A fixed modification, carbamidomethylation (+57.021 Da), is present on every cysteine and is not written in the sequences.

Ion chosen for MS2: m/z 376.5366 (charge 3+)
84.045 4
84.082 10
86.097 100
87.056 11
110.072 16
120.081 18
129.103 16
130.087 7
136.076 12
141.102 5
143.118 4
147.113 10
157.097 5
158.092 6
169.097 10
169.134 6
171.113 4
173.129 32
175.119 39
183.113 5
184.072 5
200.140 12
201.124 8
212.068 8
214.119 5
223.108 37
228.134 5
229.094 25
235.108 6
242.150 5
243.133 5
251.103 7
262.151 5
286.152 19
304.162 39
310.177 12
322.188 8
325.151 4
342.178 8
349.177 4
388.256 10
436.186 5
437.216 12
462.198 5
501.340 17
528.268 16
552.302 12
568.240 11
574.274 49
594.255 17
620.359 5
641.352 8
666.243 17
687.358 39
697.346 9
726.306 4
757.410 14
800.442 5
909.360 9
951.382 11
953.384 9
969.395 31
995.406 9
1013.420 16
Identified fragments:
175.119: y1+
322.188: y2+
437.216: y3+
574.274: y4+
687.358: y5+
800.442: y6+
214.119: b2+
158.092: y1-NH3+
342.178: int. NNI
86.097: immonium L/I
87.056: immonium N
110.072: immonium H
120.081: immonium F
Match: VNNIIHS[Formyl]FR
Match probability: 90%
Chemical formula: C50H78N16O14
Intensity explained: 36%
Backbone bonds with an ion: 7 of 8
Species: Sordaria macrospora

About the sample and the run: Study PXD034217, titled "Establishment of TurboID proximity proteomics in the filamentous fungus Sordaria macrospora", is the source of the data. Species of origin: Sordaria macrospora. Conditions of this sample: material: mycelium; medium: Sordaria Westergaard's medium with 50 nM biotin and 40 mg/L arginine; time: 4 days growth; treatment: biotin boost 10 µM, 30 min; extract: biotin affinity purification (Strep-Tactin). The peptides come from proteins digested with trypsin. What were the spectra measured on? Q Exactive HF. Charge deconvolution was applied to those fragments whose charge was readable.